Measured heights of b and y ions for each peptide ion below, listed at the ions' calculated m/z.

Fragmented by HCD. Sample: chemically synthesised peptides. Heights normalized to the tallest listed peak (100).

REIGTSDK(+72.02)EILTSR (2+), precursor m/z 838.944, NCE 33
(175.119 69)(y1) (262.151 12)(y2) (286.151 11)(b2) (399.235 6)(b3) (476.283 8)(y4)
(544.765 10)(b9^2) (557.304 8)(b5) (589.367 25)(y5) (708.372 6)(b12^2) (759.363 99)(b7)
(918.525 100)(y7) (959.479 20)(b8) (1088.522 49)(b9) (1120.584 13)(y9) (1201.606 29)(b10)
(1221.632 9)(y10) (1278.654 20)(y11) (1314.690 18)(b11) (1391.738 22)(y12) (1502.770 21)(b13)
(1520.780 27)(y13)

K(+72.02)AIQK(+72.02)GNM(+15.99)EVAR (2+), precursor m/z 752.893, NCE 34
(175.119 23)(y1) (246.156 24)(y2) (272.160 100)(b2) (345.224 10)(y3) (385.245 90)(b3)
(474.267 10)(y4) (513.303 20)(b4) (713.419 9)(b5) (735.345 10)(y6) (792.367 68)(y7)
(992.483 47)(y8) (1120.542 61)(y9) (1233.626 34)(y10) (1304.663 16)(y11)

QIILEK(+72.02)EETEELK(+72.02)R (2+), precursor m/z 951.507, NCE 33
(175.119 40)(y1) (375.235 28)(y2) (488.319 24)(y3) (617.362 27)(y4) (653.330 13)(y9^2)
(746.404 21)(y5) (774.394 4)(y11^2) (847.452 37)(y6) (976.495 59)(y7) (1105.537 100)(y8)
(1305.653 85)(y9) (1434.696 45)(y10) (1547.780 15)(y11)

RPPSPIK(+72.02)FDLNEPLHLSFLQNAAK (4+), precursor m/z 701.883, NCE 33
(147.113 18)(y1) (218.150 23)(y2) (268.153 8)(b5^2) (289.187 10)(y3) (403.230 21)(y4)
(424.753 50)(b7^2) (438.246 72)(b4) (498.287 24)(b8^2) (531.289 12)(y5) (555.801 11)(b9^2)
(564.812 24)(y10^2) (612.343 4)(b10^2) (644.373 11)(y6) (648.383 100)(b6) (669.364 4)(b11^2)
(669.880 44)(y12^2) (734.401 9)(y13^2) (791.423 36)(y14^2) (839.448 11)(b21^3) (847.965 34)(y15^2)
(848.499 67)(b7) (878.473 47)(y8) (905.478 48)(y16^2) (907.483 3)(b15^2) (979.013 63)(y17^2)
(991.557 40)(y9) (995.567 7)(b8) (1079.071 14)(y18^2) (1110.594 41)(b9) (1128.616 28)(y10)
(1241.700 6)(y11) (1338.753 44)(y12)

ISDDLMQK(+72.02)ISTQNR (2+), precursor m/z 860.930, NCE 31
(175.119 100)(y1) (201.123 36)(b2) (289.162 25)(y2) (417.220 17)(y3) (431.177 56)(b4)
(459.754 2)(y7^2) (518.268 20)(y4) (523.783 1)(y8^2) (544.261 15)(b5) (589.303 2)(y9^2)
(605.300 75)(y5) (675.302 11)(b6) (718.384 48)(y6) (803.360 8)(b7) (918.500 43)(y7)
(1003.477 17)(b8) (1046.559 45)(y8) (1177.599 55)(y9) (1203.593 1)(b10) (1290.683 4)(y10)
(1405.710 15)(y11)